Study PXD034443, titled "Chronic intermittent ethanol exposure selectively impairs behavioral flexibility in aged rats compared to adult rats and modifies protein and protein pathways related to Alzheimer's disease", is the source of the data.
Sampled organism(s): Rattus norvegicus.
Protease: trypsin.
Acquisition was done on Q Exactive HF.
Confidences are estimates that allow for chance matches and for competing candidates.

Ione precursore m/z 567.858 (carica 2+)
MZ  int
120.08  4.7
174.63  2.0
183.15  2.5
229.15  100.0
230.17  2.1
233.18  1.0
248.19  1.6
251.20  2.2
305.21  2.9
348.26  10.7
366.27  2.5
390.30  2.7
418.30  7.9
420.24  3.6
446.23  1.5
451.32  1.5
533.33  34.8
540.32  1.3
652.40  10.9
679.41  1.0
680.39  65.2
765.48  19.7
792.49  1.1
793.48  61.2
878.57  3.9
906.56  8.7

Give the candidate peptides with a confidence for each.
(tmtpro)-LDFLIPL (0.90); (tmtpro)-LDFILPI (0.05)
The I/L forms fit the peaks equally well.

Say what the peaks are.
229.15	y_2
418.30	b_1
533.33	b_2
680.39	b_3
793.48	b_4
906.56	b_5
390.30	a_1
652.40	a_3
765.48	a_4
878.57	a_5
120.08	Imm-F
305.21	tag ion